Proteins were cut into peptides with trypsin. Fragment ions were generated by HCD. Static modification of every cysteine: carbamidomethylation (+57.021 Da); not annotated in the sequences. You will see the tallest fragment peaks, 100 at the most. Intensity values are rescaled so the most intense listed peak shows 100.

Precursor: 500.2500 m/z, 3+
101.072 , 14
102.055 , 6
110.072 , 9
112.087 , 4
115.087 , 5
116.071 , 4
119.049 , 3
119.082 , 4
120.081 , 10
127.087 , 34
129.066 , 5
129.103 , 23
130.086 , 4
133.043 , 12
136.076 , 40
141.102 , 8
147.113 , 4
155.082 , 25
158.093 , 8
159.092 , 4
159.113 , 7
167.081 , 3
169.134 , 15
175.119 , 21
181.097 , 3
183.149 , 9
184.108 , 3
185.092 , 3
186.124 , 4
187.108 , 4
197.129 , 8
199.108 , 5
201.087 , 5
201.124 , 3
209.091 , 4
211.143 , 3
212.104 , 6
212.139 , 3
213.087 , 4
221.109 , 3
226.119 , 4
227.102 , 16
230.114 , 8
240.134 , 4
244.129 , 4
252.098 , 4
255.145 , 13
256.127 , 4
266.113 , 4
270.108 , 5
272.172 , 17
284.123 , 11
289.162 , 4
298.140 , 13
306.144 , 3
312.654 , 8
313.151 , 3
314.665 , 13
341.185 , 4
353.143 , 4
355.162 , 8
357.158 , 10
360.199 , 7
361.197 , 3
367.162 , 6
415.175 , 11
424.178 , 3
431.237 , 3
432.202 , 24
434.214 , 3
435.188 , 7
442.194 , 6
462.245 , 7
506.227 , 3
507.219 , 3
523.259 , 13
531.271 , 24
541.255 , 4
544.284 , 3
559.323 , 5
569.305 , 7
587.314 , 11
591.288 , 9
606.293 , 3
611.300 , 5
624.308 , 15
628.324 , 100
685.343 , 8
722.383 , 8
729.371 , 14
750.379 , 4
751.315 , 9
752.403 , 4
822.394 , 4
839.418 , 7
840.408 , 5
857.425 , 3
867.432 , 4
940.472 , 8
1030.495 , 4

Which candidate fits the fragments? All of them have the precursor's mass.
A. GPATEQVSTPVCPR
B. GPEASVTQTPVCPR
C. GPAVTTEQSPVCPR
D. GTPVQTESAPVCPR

B.

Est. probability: 99%
Annotation: {"101.07": "imm Q", "102.06": "imm E", "112.09": "imm R-NH3", "127.09": "a2", "133.04": "imm C(cam)", "155.08": "b2", "158.09": "y1-NH3", "159.11": "internal-SV-CO", "169.13": "internal-PV-CO", "175.12": "y1", "181.10": "internal-TP-H2O", "187.11": "internal-SV", "197.13": "internal-PV", "199.11": "internal-TP", "201.09": "internal-EA", "201.12": "internal-VT", "209.09": "internal-PE-H2O", "212.10": "internal-TQ-H2O", "227.10": "internal-PE", "230.11": "internal-TQ", "255.15": "y2-NH3", "256.13": "a3", "266.11": "b3-H2O", "272.17": "y2", "284.12": "b3", "298.14": "internal-PEA", "314.67": "y5(2+)", "355.16": "b4", "357.16": "internal-PVC", "415.18": "y3-NH3", "432.20": "y3", "442.19": "b5", "531.27": "y4", "611.30": "y5-NH3", "628.32": "y5", "729.37": "y6", "839.42": "y7-H2O", "840.41": "y7-NH3", "857.43": "y7", "940.47": "y8-H2O"}